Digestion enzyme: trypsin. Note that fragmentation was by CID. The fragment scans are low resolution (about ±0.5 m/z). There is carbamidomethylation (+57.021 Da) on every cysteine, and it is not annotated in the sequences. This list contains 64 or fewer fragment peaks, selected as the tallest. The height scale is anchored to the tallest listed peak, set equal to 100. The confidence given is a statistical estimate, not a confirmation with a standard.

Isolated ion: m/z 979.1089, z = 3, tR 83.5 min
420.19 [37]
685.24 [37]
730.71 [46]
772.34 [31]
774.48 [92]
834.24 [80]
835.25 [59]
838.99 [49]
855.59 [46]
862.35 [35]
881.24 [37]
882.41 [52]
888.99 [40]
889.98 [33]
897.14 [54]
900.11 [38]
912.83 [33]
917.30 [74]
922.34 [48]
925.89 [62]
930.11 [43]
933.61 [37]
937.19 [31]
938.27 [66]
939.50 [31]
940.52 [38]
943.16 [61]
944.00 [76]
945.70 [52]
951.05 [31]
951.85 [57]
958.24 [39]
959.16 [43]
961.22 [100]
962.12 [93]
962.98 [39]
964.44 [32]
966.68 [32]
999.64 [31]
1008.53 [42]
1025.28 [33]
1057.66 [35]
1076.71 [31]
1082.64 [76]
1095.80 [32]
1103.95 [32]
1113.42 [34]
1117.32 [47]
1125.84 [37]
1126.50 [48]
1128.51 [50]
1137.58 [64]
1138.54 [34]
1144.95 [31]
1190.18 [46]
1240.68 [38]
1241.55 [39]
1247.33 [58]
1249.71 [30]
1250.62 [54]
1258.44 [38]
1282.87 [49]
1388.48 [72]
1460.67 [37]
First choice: [Gln->pyro-Glu]-QMEANQSGETSLESPLLEQDMLTDASK
Match probability: 99%
Mods: cyclisation to pyroglutamate on the N-terminus | Chemical formula: C120H195N31O50S2 | Monoisotopic mass: 2934.3110 Da | Share of listed intensity explained: 32% | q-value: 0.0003 | Precursor neutral mass: 2934.305 Da | Residues whose order the peaks leave open: Q1-E3, G8-E9, T10-L12, P15-L16, Q19-T23, D24-K27
Identified fragments:
420.19,y4
685.24,b6
772.34,b7
774.48,y14^2
838.99,y15^2
900.11,b17^2
958.24,b9
964.44,b18^2
1008.53,y9
1082.64,y20^2
1126.50,y21^2
1137.58,y10
1138.54,y10 isotope
1190.18,y22^2
1247.33,y23^2
1250.62,y11
1258.44,b23^2
1282.87,y24^2
1388.48,b13
1460.67,y13